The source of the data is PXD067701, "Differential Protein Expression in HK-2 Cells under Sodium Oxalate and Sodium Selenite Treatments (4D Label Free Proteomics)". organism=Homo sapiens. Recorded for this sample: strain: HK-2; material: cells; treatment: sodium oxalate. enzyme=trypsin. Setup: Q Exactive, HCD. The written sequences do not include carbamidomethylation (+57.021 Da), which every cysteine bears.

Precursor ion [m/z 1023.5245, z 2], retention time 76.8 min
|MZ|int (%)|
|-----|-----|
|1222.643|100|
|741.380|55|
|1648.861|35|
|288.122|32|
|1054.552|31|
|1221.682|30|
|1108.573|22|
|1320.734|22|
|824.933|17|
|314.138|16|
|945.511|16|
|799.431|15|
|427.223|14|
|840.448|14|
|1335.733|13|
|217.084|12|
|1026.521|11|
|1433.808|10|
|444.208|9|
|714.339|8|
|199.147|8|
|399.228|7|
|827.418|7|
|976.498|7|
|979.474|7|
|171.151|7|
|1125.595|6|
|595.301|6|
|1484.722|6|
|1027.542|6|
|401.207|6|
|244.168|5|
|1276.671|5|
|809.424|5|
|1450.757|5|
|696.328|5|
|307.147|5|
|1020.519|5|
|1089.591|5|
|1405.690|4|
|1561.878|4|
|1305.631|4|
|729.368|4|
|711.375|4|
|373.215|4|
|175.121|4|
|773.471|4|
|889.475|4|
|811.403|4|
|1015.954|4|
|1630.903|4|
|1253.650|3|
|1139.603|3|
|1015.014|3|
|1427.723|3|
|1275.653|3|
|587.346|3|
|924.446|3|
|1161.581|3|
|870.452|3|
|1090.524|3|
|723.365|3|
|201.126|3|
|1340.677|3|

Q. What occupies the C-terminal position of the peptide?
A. The residue is lysine (K).

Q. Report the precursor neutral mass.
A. It comes to 2045.034 Da, via (m/z − 1.00728) × 2.

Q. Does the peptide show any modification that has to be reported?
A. No, none.

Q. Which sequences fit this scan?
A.
  VVFDTGSSNLWVPSIHCK, probability 0.99

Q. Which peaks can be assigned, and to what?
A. a2 171.151, b2 199.147, y2 307.147, y3 444.208, y6-H2O 723.365, y6 741.380, y7 840.448, b16^2+ 870.452, y16^2+ 924.446, p-NH3^2+ 1015.014, b10 1020.519, y8 1026.521, y9 1139.603, y10 1253.650, b12 1305.631, y11 1340.677, y12 1427.723, y13 1484.722